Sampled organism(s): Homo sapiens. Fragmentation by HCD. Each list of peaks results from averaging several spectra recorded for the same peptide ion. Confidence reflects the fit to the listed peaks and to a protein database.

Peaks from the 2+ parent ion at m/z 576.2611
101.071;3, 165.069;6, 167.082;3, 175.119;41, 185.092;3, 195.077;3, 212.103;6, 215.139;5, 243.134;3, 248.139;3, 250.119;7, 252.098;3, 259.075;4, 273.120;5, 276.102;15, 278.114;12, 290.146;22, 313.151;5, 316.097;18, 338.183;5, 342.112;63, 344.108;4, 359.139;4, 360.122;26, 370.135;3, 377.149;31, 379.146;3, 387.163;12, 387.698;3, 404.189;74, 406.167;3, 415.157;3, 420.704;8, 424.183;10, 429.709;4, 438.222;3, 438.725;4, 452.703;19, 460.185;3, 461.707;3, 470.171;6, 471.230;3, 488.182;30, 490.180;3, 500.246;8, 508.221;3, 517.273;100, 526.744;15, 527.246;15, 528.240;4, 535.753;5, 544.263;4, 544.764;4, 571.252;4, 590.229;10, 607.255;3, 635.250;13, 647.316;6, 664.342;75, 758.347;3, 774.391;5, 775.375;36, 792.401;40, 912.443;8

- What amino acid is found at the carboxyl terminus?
  Arginine [R].

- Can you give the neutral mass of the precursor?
  With 1.00728 as the proton mass, (m/z − 1.00728) × 2 = 1150.508 Da.

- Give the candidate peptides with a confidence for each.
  {"E[-18.0106]TM[+15.9949]QFLNDR": 0.99}

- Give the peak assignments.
  Q immonium	101.071
y1	175.119
a2	185.092
b2-H2O	195.077
y2-NH3	273.120
internal M[+15.9949]Q	276.102
y2	290.146
b3-H2O	342.112
internal TM[+15.9949]Q-H2O	359.139
b3	360.122
internal TM[+15.9949]Q	377.149
y3-NH3	387.163
y6-H2O(2+)	387.698
y3	404.189
b4-CH4SO	424.183
a4	460.185
y7-NH3(2+)	461.707
b4-H2O	470.171
b4	488.182
y4-NH3	500.246
y4	517.273
prec-CH4SO(2+)	544.263
prec-CH4SO(2+) iso1	544.764
b5-CH4SO	571.252
a5	607.255
b5	635.250
y5-NH3	647.316
y5	664.342
y6-H2O	774.391
y6-NH3	775.375
y6	792.401

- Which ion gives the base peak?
  For m/z 517.273, the assignment is y4: the last 4 residues (LNDR), charge 1+.